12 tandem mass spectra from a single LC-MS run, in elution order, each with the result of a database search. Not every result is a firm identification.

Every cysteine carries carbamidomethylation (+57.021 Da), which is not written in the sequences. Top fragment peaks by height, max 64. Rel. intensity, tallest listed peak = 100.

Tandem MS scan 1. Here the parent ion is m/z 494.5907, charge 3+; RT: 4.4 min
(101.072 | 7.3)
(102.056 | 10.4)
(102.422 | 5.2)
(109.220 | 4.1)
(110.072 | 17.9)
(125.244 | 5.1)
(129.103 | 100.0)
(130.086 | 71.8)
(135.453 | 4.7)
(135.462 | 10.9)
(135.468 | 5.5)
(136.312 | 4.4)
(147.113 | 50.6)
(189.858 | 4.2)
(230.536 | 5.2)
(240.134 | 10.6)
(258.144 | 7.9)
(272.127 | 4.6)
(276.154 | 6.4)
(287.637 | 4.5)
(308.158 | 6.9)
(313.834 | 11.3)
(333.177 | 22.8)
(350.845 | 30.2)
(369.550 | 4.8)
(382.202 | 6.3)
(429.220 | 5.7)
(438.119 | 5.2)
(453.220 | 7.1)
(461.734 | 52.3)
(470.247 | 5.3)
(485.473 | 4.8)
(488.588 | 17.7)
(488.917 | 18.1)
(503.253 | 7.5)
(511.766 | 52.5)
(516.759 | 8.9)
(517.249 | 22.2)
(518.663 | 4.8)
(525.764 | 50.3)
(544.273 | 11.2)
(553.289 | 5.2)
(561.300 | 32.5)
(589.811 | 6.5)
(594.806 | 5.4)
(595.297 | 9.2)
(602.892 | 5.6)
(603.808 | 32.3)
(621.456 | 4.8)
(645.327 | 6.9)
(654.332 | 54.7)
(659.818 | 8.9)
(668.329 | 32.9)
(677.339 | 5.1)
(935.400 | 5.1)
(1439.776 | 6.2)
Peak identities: 101.07 (a1) | 102.06 (imm. E) | 110.07 (imm. H) | 129.10 (y1-H2O) | 130.09 (y1-NH3) | 147.11 (y1) | 258.14 (y2-H2O) | 276.15 (y2) | 333.18 (y3) | 453.22 (b7-NH3++) | 461.73 (b7++) | 488.59 (p-H2O+++) | 488.92 (p-NH3+++) | 516.76 (b8-H2O++) | 517.25 (b8-NH3++) | 525.76 (b8++) | 594.81 (b10-H2O++) | 595.30 (b10-NH3++) | 603.81 (b10++) | 654.33 (b5-NH3) | 659.82 (b11-NH3++) | 668.33 (b11++)
Proposed peptide: QRRTEHNQVGEK
Posterior probability: 90%
Other candidates: n/a
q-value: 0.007
Measured neutral mass: 1480.750 Da

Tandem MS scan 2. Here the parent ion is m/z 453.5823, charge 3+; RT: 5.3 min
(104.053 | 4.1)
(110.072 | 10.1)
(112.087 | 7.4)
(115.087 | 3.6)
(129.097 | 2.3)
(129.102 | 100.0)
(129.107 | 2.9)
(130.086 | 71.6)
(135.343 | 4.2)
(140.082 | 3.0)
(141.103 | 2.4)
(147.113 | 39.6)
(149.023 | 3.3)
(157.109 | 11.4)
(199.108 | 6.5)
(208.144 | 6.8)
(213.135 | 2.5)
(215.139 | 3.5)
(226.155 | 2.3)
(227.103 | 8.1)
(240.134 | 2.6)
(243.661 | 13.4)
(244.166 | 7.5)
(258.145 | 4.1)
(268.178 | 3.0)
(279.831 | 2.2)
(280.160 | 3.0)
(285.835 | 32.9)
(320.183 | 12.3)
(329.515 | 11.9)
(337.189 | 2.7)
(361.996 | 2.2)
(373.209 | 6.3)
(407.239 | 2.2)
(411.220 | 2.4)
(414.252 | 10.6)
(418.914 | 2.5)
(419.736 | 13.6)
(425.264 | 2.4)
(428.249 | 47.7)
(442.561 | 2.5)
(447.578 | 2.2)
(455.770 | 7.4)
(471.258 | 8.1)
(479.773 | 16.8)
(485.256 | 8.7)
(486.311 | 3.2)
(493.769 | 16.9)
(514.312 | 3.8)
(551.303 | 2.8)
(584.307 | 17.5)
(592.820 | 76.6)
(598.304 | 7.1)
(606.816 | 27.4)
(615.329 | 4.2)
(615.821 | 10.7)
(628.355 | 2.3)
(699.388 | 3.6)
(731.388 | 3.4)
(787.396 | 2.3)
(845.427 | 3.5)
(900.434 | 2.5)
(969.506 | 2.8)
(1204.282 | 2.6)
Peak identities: no assignments
Proposed peptide: no peptide assigned
Measured neutral mass: 1357.725 Da

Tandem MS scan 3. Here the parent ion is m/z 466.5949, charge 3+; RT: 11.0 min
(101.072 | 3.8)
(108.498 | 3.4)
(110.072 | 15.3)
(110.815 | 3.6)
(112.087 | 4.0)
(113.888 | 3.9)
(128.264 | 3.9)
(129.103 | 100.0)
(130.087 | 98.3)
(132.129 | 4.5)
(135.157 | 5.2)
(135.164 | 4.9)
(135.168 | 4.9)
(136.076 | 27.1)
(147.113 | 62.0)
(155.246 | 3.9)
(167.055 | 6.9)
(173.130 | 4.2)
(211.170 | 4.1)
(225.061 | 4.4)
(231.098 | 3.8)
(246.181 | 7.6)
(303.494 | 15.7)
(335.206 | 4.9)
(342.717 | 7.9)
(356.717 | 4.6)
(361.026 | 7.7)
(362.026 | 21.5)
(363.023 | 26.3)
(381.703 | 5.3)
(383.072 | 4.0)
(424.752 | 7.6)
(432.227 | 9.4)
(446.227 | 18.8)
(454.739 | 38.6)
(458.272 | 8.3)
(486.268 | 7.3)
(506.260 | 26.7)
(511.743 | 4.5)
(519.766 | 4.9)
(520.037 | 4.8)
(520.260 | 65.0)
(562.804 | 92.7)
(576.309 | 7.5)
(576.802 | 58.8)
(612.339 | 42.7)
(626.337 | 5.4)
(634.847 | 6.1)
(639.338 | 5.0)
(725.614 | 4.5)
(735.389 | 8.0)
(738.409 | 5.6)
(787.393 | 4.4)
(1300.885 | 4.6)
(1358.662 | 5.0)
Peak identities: 110.07 (imm. H) | 112.09 (imm. R-NH3) | 129.10 (y1-H2O) | 130.09 (y1-NH3) | 147.11 (y1) | 173.13 (a2) | 246.18 (y2) | 381.70 (b6-NH3++) | 446.23 (b7-NH3++) | 454.74 (b7++) | 458.27 (a4) | 486.27 (b4) | 511.74 (b8-NH3++) | 520.26 (b8++) | 576.80 (b9++) | 626.34 (b10++)
Proposed peptide: VTREHREMLVK
Posterior probability: 85%
Other candidates: other (15%)
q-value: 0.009
Measured neutral mass: 1396.763 Da

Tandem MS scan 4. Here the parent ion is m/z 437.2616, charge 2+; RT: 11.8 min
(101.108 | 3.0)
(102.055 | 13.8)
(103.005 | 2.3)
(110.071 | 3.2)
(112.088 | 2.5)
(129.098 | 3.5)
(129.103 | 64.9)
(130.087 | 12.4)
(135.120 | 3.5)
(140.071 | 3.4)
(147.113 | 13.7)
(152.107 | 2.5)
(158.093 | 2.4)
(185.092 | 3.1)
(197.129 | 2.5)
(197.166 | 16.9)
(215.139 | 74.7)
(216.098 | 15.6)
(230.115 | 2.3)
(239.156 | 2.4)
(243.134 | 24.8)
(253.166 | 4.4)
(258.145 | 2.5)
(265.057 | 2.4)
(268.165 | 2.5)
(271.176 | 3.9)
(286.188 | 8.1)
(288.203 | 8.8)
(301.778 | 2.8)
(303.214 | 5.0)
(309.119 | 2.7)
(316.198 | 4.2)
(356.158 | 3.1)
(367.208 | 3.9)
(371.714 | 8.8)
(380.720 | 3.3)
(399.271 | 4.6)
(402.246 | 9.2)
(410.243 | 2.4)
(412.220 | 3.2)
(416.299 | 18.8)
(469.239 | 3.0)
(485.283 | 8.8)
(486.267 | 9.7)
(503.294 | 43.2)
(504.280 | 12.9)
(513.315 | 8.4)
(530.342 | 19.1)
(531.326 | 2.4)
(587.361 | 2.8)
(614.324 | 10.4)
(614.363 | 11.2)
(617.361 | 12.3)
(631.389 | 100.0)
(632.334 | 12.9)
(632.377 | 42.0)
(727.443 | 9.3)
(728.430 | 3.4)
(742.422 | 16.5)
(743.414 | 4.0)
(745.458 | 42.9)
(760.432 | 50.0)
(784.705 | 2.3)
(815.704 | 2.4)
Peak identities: 101.11 (imm. K) | 102.06 (imm. E) | 112.09 (imm. R-NH3) | 129.10 (y1-H2O) | 130.09 (y1-NH3) | 147.11 (y1) | 215.14 (a2) | 216.10 (internal-TN) | 243.13 (b2) | 286.19 (y2-NH3) | 303.21 (y2) | 316.20 (y5++) | 371.71 (y6-H2O++) | 380.72 (y6++) | 399.27 (y3-NH3) | 416.30 (y3) | 485.28 (internal-TNLR) | 513.32 (y4-NH3) | 530.34 (y4) | 614.36 (y5-NH3) | 631.39 (y5) | 742.42 (y6-H2O) | 760.43 (y6)
Proposed peptide: LETNLRK
Posterior probability: 98%
Other candidates: n/a
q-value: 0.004
Measured neutral mass: 872.509 Da

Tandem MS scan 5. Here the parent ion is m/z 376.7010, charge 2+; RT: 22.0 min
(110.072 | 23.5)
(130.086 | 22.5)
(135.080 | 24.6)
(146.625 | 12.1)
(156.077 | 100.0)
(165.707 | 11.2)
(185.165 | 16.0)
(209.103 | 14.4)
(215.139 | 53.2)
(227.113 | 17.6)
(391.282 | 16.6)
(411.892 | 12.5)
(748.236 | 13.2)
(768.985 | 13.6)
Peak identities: 110.07 (imm. H) | 156.08 (y1) | 209.10 (y2-H2O) | 215.14 (a2) | 227.11 (y2)
Proposed peptide: LESPVAH
Posterior probability: 35%
Other candidates: other (65%)
Measured neutral mass: 751.387 Da

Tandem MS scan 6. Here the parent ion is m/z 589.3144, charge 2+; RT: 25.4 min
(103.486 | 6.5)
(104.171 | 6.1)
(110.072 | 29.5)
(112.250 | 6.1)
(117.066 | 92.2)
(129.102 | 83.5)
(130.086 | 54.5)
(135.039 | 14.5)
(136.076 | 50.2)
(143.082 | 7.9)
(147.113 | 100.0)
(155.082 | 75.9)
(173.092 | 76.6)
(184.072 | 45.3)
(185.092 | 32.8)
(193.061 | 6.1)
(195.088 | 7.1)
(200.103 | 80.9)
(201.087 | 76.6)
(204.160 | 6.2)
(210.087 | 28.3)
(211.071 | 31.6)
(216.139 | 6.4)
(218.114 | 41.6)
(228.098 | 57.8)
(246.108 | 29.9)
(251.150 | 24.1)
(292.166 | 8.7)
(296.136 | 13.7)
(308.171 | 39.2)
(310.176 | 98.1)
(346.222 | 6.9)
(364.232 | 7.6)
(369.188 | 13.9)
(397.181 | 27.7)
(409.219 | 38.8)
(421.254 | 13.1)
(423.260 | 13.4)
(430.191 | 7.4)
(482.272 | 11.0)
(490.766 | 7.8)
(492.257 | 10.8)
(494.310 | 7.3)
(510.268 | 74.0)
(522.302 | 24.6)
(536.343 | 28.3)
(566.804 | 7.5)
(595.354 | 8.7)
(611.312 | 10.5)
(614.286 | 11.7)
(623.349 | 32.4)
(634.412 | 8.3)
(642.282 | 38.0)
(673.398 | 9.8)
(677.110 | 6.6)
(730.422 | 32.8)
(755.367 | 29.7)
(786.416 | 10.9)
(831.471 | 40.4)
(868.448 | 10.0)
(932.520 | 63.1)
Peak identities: no assignments
Proposed peptide: no confident match
Measured neutral mass: 1176.614 Da

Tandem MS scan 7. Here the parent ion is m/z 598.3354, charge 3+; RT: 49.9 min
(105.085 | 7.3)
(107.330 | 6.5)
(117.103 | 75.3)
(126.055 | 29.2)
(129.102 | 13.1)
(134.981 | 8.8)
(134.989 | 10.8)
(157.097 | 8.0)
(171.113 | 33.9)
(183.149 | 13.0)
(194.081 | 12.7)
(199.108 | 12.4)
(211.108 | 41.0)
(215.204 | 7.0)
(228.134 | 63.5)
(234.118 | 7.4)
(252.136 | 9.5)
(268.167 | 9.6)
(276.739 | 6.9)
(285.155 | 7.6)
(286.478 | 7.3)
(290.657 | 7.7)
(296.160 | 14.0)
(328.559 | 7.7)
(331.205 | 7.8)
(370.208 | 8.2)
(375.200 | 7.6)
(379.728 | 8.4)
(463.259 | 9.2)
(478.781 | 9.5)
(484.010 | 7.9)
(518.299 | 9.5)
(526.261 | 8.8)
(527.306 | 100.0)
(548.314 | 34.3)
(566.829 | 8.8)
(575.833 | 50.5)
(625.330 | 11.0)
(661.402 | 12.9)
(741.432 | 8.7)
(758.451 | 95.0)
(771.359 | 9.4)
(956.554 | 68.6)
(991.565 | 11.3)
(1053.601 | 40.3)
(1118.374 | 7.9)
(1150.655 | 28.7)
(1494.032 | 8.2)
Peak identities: 129.10 (y1-H2O) | 157.10 (internal-GV) | 171.11 (internal-LG) | 199.11 (internal-TP) | 211.11 (b2-NH3) | 228.13 (b2) | 268.17 (internal-PLG) | 285.16 (b3) | 296.16 (internal-TPP) | 331.21 (y6++) | 379.73 (y7++) | 478.78 (y9++) | 518.30 (y10-H2O++) | 527.31 (y10++) | 548.31 (y5) | 566.83 (y11-H2O++) | 575.83 (y11++) | 625.33 (b7-H2O) | 661.40 (y6) | 741.43 (y7-NH3) | 758.45 (y7) | 956.55 (y9) | 1053.60 (y10) | 1150.66 (y11)
Proposed peptide: VQGTGVTPPPTPLGTRSK
Posterior probability: 90%
Other candidates: n/a
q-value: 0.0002
Measured neutral mass: 1791.984 Da

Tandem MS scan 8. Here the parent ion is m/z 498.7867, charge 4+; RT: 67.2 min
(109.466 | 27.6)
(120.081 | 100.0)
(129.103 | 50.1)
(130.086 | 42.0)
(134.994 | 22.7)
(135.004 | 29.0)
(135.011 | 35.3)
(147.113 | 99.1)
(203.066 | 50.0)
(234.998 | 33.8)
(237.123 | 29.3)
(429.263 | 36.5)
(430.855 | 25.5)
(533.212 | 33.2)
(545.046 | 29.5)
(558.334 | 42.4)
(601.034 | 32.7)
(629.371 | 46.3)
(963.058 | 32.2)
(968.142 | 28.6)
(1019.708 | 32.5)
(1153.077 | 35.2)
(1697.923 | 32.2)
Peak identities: 129.10 (y1-H2O) | 130.09 (y1-NH3) | 147.11 (y1) | 558.33 (y5) | 629.37 (y6)
Proposed peptide: KQDHTIVDTVLLAPRSAK
Posterior probability: 60%
Other candidates: other (40%)
Measured neutral mass: 1991.118 Da

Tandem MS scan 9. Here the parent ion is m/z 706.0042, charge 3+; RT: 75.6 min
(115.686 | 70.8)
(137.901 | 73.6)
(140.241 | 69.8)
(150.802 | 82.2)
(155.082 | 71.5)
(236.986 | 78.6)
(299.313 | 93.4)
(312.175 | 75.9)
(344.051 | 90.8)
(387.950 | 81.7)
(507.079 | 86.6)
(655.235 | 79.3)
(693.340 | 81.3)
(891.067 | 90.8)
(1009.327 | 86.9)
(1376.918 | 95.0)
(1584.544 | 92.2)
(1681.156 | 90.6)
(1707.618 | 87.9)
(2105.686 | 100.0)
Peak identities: no assignments
Proposed peptide: no confident match
Measured neutral mass: 2114.991 Da

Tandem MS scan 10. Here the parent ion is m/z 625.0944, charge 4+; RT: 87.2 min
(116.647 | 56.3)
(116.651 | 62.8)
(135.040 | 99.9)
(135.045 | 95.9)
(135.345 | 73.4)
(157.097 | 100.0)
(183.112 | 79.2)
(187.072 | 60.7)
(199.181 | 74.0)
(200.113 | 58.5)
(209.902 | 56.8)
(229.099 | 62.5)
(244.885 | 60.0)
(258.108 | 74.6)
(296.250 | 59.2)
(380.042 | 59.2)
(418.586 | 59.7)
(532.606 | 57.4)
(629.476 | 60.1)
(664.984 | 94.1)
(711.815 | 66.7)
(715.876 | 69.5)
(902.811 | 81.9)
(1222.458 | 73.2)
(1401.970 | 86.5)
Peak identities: no assignments
Proposed peptide: no confident match
Measured neutral mass: 2496.348 Da

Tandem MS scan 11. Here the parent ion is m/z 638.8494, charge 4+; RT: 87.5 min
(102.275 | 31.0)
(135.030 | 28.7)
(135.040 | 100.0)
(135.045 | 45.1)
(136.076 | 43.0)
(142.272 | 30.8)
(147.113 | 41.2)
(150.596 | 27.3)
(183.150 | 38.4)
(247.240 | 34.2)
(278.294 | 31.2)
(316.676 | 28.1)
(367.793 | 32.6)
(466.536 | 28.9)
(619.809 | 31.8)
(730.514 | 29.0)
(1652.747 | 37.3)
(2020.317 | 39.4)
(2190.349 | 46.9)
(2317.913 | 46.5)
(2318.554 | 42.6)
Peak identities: no assignments
Proposed peptide: no reliable match
Measured neutral mass: 2551.368 Da

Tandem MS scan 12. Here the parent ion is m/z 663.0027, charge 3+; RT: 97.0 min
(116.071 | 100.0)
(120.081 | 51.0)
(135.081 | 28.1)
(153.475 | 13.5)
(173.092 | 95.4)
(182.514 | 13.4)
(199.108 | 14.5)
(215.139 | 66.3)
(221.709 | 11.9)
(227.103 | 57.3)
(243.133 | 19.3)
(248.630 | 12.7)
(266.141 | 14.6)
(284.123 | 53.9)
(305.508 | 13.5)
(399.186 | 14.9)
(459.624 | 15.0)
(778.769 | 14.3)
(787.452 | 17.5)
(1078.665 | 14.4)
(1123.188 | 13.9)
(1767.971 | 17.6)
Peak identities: 116.07 (y1) | 120.08 (imm. F) | 173.09 (y2) | 199.11 (internal-PE-CO) | 215.14 (a2) | 227.10 (internal-PE) | 243.13 (b2) | 284.12 (y3-H2O) | 399.19 (y4)
Proposed peptide: ELIFQETARFQPGAPEGP
Posterior probability: 60%
Other candidates: other (40%)
Measured neutral mass: 1985.986 Da

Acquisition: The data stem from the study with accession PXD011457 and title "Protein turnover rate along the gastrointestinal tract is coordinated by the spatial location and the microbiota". Sample species: Mus musculus. Sample conditions: fraction: SAX fraction pH 11. Proteins were cut into peptides with trypsin. Fragmentation was done with HCD.